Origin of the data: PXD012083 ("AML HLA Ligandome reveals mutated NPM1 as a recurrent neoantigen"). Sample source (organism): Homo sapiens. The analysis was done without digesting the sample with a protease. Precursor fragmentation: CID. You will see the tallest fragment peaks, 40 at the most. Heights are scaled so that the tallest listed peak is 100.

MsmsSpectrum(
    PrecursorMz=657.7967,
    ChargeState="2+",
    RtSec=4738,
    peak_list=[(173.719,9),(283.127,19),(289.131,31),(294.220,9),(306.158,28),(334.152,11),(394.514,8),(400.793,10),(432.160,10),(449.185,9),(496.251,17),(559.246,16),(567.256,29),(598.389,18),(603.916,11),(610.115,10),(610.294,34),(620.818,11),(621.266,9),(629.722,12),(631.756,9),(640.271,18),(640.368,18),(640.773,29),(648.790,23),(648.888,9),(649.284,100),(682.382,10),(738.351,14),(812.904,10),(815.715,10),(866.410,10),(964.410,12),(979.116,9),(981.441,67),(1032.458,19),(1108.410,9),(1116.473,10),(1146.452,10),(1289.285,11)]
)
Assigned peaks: 283.127 -> y2 | 496.251 -> y4 | 610.294 -> y5 | 738.351 -> y6 | 866.410 -> y7 | 981.441 -> y8 | 334.152 -> b2 | 449.185 -> b3 | 1032.458 -> b8 | 567.256 -> b9²⁺ | 964.410 -> y8-NH3 | 1116.473 -> b9-NH3 | 306.158 -> a2 | 648.790 -> precursor-H2O²⁺ | 649.284 -> precursor-NH3²⁺
ID: WFDQQNGRTY
Posterior probability: 99%
Error: -0.0 ppm | Bonds covered: 7 of 9 | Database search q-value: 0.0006 | Taxon: Homo sapiens | Precursor neutral mass: 1313.579 Da | Residues the ladder does not order: W1-F2, G7-R8